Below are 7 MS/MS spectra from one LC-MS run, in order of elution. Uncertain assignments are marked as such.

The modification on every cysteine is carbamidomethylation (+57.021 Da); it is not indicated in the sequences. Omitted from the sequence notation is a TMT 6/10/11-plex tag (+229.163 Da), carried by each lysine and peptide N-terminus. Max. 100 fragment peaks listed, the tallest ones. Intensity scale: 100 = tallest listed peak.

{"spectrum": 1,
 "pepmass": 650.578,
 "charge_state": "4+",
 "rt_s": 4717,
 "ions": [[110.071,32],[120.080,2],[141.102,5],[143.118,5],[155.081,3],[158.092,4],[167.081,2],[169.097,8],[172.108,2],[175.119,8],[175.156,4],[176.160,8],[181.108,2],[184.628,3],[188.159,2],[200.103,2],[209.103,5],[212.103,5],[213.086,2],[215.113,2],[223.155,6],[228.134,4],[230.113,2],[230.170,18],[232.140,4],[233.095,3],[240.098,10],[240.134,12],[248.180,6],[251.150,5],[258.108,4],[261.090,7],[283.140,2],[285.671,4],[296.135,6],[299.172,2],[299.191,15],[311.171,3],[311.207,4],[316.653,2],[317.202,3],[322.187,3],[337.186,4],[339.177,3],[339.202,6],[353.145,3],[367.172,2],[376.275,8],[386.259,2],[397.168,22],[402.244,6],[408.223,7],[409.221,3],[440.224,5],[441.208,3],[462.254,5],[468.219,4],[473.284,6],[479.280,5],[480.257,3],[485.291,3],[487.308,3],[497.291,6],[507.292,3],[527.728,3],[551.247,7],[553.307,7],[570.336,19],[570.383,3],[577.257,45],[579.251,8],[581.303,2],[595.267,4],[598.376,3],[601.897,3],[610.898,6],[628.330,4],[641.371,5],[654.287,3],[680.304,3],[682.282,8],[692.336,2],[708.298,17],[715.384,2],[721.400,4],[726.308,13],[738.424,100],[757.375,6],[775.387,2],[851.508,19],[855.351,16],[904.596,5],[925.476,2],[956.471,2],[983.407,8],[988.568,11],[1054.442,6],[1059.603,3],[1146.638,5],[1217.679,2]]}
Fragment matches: 110.071 immonium H | 141.102 int(PA-CO) | 158.092 y1-NH3 | 169.097 int(PA) | 172.108 int(QA-CO) | 175.119 y1 | 181.108 int(AH-CO) | 200.103 int(QA) | 209.103 int(AH) | 212.103 int(QT-H2O) | 215.113 y2-NH3 | 223.155 int(HL-CO) | 228.134 int(VQ) | 230.113 int(QT) | 230.170 cleaved tag | 232.140 y2 | 233.095 int(TM) | 240.098 int(EQ-H2O) | 240.134 int(APA) | 251.150 int(HL) | 258.108 int(EQ) | 261.090 int(ME) | 285.671 y6^2 | 296.135 int(SAH) | 299.172 int(QAV) | 311.171 int(APAA) | 322.187 int(AHL) | 337.186 int(PAPA) | 339.202 int(PAAV) | 367.172 int(ASAH) | 397.168 b1 | 402.244 y4 | 408.223 int(PAPAA) | 409.221 int(SAHL) | 473.284 y5 | 497.291 b3-H3PO4 | 507.292 int(PAPAAV) | 553.307 y6-NH3 | 570.336 y6 | 577.257 b3-H2O | 595.267 b3 | 628.330 b4-H3PO4 | 641.371 y7 | 708.298 b4-H2O | 715.384 y15-NH3^2 | 721.400 y8-NH3 | 726.308 b4 | 738.424 y8 | 757.375 b5-H3PO4 | 851.508 y9 | 855.351 b5 | 956.471 b7-H3PO4 | 983.407 b6 | 988.568 y10 | 1054.442 b7 | 1059.603 y11 | 1146.638 y12 | 1217.679 y13
Leading candidate: S(+79.97)PTMEQAVQTASAHLPAPAAVGR
ID confidence: 0.98
Formula: C105[13C]4H181N31[15N]O37PS
Intensity explained: 75%

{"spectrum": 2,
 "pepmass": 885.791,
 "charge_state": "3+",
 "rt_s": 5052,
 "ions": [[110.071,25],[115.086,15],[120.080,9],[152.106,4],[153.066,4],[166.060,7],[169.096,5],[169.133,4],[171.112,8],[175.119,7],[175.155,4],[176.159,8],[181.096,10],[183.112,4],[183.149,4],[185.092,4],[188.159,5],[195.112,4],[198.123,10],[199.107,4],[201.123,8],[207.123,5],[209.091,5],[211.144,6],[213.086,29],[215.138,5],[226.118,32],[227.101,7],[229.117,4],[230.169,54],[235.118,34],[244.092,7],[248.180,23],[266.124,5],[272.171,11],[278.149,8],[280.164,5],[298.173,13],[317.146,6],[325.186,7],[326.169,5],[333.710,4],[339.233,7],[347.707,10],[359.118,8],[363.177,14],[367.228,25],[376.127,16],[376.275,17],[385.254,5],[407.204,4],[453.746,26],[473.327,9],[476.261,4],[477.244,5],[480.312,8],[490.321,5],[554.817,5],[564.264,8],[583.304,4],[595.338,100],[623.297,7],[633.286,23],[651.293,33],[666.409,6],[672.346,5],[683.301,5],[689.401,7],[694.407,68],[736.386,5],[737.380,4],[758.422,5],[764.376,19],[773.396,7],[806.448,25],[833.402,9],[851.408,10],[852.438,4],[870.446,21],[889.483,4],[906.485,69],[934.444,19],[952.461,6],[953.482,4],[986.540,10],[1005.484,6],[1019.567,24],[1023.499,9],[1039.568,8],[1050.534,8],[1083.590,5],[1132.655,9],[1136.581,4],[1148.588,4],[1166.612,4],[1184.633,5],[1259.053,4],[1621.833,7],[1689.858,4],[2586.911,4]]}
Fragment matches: 110.071 immonium H | 175.119 y1 | 230.169 cleaved tag | 272.171 y2 | 298.173 b3^2 | 326.169 int(PDI) | 339.233 a1 | 347.707 b4^2 | 367.228 b1 | 376.127 int(T(+79.97)PP) | 385.254 y3 | 453.746 b6^2 | 480.312 b2 | 595.338 b3 | 666.409 a4 | 672.346 y6-CH4SO | 694.407 b4 | 773.396 y7-CH4SO | 870.446 y8-CH4SO | 906.485 b6 | 934.444 y8 | 1019.567 b7 | 1132.655 b8
Leading candidate: HLDVPDIIIT(+79.97)PPTPTGM(+15.99)M(+15.99)LPR
ID confidence: 0.60
Could also be: HLDVPDIIITPPT(+79.97)PTGM(+15.99)M(+15.99)LPR (0.40)
These differ only in where the modification sits.

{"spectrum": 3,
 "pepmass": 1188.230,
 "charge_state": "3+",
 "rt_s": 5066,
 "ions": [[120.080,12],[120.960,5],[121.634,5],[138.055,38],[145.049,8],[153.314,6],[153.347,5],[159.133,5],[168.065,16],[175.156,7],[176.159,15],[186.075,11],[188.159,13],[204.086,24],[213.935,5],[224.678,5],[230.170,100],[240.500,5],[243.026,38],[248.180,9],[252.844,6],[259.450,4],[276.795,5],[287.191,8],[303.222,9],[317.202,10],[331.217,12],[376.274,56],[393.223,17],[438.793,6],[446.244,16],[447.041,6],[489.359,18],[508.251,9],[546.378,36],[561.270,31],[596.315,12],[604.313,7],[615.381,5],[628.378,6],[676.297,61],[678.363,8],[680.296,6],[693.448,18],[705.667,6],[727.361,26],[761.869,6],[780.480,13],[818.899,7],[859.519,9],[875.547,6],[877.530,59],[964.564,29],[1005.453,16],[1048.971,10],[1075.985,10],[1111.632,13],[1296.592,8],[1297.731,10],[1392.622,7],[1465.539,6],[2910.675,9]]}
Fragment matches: 120.080 immonium F | 230.170 cleaved tag | 317.202 b1 | 376.274 y1 | 446.244 b2 | 489.359 y2 | 546.378 y3 | 561.270 b3 | 596.315 b7^2 | 676.297 b4 | 693.448 y4 | 727.361 b9^2 | 761.869 b10-H3PO4^2 | 780.480 y5 | 818.899 b11-H3PO4^2 | 859.519 y6-H2O | 877.530 y6 | 964.564 y7 | 1005.453 b14-H3PO4^2 | 1048.971 b15-H3PO4^2 | 1111.632 y8 | 1297.731 y10
Leading candidate: SEDDSAKFDS(+79.97)NEEDSASVFSPSFGLK
ID confidence: 0.98
Formula: C143[13C]12H236N32[15N]3O58P
Intensity explained: 59%

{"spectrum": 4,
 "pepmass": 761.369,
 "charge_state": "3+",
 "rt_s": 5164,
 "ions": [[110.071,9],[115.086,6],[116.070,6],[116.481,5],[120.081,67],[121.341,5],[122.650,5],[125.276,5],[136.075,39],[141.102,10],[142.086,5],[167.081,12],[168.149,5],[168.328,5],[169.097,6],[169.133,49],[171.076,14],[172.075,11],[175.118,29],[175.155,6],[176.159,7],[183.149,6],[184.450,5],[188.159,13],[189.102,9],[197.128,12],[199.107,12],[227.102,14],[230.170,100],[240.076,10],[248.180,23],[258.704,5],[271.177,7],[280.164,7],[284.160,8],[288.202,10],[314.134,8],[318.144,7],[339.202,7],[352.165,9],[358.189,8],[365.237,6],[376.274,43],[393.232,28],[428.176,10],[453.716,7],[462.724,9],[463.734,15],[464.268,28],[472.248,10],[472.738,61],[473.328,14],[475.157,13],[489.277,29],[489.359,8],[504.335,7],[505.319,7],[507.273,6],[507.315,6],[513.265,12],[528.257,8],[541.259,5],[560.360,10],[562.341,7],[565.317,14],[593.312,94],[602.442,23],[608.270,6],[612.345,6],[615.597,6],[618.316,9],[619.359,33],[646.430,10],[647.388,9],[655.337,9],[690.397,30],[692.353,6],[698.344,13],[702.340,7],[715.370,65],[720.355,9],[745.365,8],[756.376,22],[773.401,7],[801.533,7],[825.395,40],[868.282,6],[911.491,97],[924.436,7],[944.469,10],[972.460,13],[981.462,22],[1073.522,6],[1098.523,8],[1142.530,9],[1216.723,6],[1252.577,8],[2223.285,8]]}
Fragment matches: 120.081 immonium F | 136.075 immonium Y | 169.133 int(PV-CO) | 175.118 y1 | 197.128 int(PV) | 199.107 int(PE-CO) | 227.102 int(PE) | 230.170 cleaved tag | 271.177 y2-NH3 | 288.202 y2 | 314.134 int(PES) | 358.189 y6^2 | 365.237 a1 | 393.232 b1 | 428.176 int(PESN) | 464.268 b2 | 472.248 y4-NH3 | 489.277 y4 | 541.259 int(PESNL) | 565.317 a3 | 593.312 b3 | 618.316 y5 | 698.344 y6-NH3 | 715.370 y6 | 756.376 b4 | 825.395 b5-H3PO4 | 911.491 y8 | 972.460 b6-H3PO4
Leading candidate: YAEYS(+79.97)FTSLPVPESNLR
ID confidence: 0.70
Could also be: YAEYSFT(+79.97)SLPVPESNLR (0.15); YAEYSFTS(+79.97)LPVPESNLR (0.10)
These differ only in where the modification sits.

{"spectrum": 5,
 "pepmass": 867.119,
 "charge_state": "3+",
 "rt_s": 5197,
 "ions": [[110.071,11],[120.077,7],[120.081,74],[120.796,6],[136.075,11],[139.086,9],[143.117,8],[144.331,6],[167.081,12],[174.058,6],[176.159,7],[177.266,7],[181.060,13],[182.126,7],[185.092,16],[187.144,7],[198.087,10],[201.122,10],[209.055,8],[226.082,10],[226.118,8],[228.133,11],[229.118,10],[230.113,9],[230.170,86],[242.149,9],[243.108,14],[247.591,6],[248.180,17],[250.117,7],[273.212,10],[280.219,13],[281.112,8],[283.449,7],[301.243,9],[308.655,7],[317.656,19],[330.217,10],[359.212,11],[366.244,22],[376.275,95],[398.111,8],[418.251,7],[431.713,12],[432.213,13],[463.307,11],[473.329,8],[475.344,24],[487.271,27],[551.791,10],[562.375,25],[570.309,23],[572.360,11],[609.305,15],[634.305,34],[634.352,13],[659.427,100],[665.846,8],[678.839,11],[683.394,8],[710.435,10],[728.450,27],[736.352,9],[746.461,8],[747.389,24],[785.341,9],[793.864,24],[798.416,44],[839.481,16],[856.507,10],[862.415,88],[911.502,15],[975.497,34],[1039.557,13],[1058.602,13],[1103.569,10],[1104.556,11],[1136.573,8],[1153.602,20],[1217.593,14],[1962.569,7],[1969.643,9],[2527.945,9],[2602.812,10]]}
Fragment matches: 230.170 cleaved tag | 330.217 y4^2 | 359.212 b1 | 376.275 y1 | 475.344 y2 | 487.271 b2 | 562.375 y3 | 570.309 b3-CH4SO | 634.305 b3 | 659.427 y4 | 683.394 b4-CH4SO | 728.450 y5-H3PO4 | 747.389 b4 | 798.416 b5-CH4SO | 856.507 y6-H3PO4 | 862.415 b5 | 911.502 b6-CH4SO | 975.497 b6 | 1039.557 b7-CH4SO | 1058.602 y8-H3PO4 | 1153.602 b8-CH4SO | 1217.593 b8
Leading candidate: EQM(+15.99)IDLQNLLTTQS(+79.97)PSVK
ID confidence: 0.50
Could also be: EQM(+15.99)IDLQNLLTT(+79.97)QSPSVK (0.25); EQM(+15.99)IDLQNLLT(+79.97)TQSPSVK (0.20)
These differ only in where the modification sits.

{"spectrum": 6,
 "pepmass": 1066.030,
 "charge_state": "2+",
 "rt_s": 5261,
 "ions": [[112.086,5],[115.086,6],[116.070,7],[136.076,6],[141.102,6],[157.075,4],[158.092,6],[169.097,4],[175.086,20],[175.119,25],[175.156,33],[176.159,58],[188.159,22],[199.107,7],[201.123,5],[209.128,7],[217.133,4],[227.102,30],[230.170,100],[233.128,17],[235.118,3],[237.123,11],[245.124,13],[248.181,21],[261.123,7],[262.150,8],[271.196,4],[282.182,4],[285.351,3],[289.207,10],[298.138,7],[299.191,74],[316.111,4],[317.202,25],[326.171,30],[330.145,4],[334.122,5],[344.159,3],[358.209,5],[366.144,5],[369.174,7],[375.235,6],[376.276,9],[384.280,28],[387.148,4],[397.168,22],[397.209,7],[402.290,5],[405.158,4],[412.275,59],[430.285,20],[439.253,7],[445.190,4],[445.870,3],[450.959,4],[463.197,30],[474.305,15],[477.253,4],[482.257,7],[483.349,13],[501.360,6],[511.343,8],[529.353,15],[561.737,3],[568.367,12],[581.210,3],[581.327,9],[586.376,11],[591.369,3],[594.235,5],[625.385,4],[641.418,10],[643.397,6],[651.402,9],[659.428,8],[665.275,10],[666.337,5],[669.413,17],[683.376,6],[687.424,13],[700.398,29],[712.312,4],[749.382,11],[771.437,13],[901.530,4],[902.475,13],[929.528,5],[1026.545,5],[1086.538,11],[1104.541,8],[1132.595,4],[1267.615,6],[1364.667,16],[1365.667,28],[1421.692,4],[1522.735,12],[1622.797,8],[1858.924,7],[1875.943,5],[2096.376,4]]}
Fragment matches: 112.086 immonium R-NH3 | 136.076 immonium Y | 158.092 y1-NH3 | 175.119 y1 | 230.170 cleaved tag | 245.124 y2-NH3 | 262.150 y2 | 298.138 int(APE) | 326.171 int(PEV) | 358.209 y3-NH3 | 369.174 a1 | 375.235 y3 | 397.168 b1 | 397.209 int(APEV) | 405.158 int(WM(+15.99)A) | 412.275 b2-H3PO4 | 439.253 int(PEVI) | 474.305 y4 | 482.257 a2 | 511.343 b3-H3PO4 | 568.367 b4-H3PO4 | 581.327 a3 | 594.235 int(PYWM(+15.99)) | 665.275 int(PYWM(+15.99)A) | 666.337 b4 | 669.413 b5-H3PO4 | 683.376 y6-NH3 | 700.398 y6 | 749.382 b5-H2O | 771.437 y7 | 929.528 b7-H3PO4 | 1086.538 y9-H2O | 1104.541 y9 | 1267.615 y10 | 1364.667 y11 | 1522.735 y13
Leading candidate: S(+79.97)LVGTPYWM(+15.99)APEVISR
ID confidence: 0.95
Formula: C91[13C]4H149N21[15N]O29PS
Intensity explained: 42%

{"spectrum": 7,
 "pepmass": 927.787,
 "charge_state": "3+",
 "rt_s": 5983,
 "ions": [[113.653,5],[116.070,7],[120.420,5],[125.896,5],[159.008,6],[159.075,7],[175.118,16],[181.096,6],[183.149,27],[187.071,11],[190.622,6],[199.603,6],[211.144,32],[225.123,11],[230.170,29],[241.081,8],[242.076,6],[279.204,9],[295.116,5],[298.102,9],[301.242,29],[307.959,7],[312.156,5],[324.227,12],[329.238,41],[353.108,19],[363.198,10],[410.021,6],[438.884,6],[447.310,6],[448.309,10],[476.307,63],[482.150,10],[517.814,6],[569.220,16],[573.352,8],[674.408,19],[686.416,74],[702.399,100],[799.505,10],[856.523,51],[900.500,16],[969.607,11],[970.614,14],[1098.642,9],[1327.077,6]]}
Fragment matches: 159.075 int(EG-CO) | 175.118 y1 | 183.149 int(LP-CO) | 187.071 int(EG) | 211.144 int(LP) | 230.170 cleaved tag | 301.242 a1 | 324.227 int(LPL) | 329.238 b1 | 363.198 y3 | 448.309 a2 | 476.307 b2 | 674.408 a4 | 686.416 y6 | 702.399 b4 | 799.505 y7 | 856.523 y8 | 900.500 b6 | 969.607 y9 | 1098.642 y10
Leading candidate: VFPEPTES(+79.97)GDEGEELGLPLLSTR
ID confidence: 0.95
Formula: C116[13C]4H191N27[15N]O45P
Intensity explained: 74%

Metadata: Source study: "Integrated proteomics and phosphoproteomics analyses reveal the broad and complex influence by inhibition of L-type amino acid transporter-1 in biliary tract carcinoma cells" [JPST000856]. The sample comes from Homo sapiens. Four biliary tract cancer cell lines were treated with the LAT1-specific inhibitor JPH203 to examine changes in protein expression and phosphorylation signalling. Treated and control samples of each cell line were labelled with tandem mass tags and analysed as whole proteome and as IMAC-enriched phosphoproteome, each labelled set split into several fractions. The proteins were cleaved with trypsin. Acquired on Q Exactive.